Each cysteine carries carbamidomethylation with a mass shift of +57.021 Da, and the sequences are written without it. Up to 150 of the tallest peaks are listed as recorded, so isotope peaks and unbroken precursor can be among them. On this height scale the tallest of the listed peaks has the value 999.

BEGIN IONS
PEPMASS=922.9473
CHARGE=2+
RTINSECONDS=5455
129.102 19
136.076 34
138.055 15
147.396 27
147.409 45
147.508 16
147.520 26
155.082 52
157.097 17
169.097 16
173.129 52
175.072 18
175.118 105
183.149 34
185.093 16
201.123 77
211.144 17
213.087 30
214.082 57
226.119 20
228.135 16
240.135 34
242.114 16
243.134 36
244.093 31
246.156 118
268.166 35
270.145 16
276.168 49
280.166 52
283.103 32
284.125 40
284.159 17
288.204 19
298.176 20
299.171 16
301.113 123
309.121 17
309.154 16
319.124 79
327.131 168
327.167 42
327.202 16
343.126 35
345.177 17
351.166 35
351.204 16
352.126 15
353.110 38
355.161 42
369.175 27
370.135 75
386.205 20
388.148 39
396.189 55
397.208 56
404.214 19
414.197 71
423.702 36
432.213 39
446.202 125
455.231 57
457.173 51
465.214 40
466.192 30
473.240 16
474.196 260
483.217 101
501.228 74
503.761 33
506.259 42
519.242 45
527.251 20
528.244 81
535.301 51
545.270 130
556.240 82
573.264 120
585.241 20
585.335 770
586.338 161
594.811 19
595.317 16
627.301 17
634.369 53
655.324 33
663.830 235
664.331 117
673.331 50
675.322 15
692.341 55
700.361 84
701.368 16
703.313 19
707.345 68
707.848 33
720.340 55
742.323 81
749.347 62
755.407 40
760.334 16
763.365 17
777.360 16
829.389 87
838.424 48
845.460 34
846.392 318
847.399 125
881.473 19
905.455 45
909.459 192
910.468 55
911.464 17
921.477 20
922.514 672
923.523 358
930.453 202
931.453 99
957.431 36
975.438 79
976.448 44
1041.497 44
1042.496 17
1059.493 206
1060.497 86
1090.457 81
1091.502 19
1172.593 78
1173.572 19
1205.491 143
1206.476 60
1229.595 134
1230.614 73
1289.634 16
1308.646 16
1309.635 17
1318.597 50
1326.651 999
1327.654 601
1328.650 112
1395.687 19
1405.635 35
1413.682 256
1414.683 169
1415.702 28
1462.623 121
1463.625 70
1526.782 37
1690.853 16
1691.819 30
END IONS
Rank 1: SSGSLSPGLETEDPLEAR, 0.99
Formula: C76H125N21O32 | Precursor error: +0.1 ppm | Bond coverage: 11 of 17 | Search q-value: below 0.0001 | Protein's organism: Mus musculus
Ions assigned: 155.082 -> internal-PG | 157.097 -> internal-SP-CO | 173.129 -> internal-SL-CO | 175.072 -> b(2) | 175.118 -> y(1) | 183.149 -> internal-PL-CO | 185.093 -> internal-SP | 201.123 -> internal-SL | 211.144 -> internal-PL | 213.087 -> internal-DP | 214.082 -> b(3)-H2O | 242.114 -> internal-SPG | 243.134 -> internal-LE | 246.156 -> y(2) | 268.166 -> internal-PGL | 280.166 -> internal-LSP-H2O | 298.176 -> internal-LSP | 301.113 -> b(4)-H2O | 319.124 -> b(4) | 345.177 -> internal-SGSL | 397.208 -> internal-PGLE | 404.214 -> a(5) | 414.197 -> b(5)-H2O | 432.213 -> b(5) | 501.228 -> b(6)-H2O | 519.242 -> b(6) | 585.335 -> y(5) | 586.338 -> y(5) isotope | 627.301 -> internal-PGLETE | 663.830 -> y(12)++ | 664.331 -> y(12)++ isotope | 700.361 -> y(6) | 701.368 -> y(6) isotope | 707.345 -> y(13)++ | 707.848 -> y(13)++ isotope | 930.453 -> y(8) | 931.453 -> y(8) isotope | 1059.493 -> y(9) | 1060.497 -> y(9) isotope | 1229.595 -> y(11) | 1308.646 -> y(12)-H2O | 1309.635 -> y(12)-NH3 | 1326.651 -> y(12) | 1327.654 -> y(12) isotope | 1328.650 -> y(12) 2nd isotope | 1395.687 -> y(13)-H2O | 1413.682 -> y(13) | 1414.683 -> y(13) isotope | 1526.782 -> y(14)

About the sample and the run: The sample comes from Mus musculus. Experimental condition: material: whole brain; genotype: wild type (Grb2 fl/fl control). Cleaved with trypsin. The measurements used Q Exactive Plus as the mass spectrometer and HCD for fragmentation.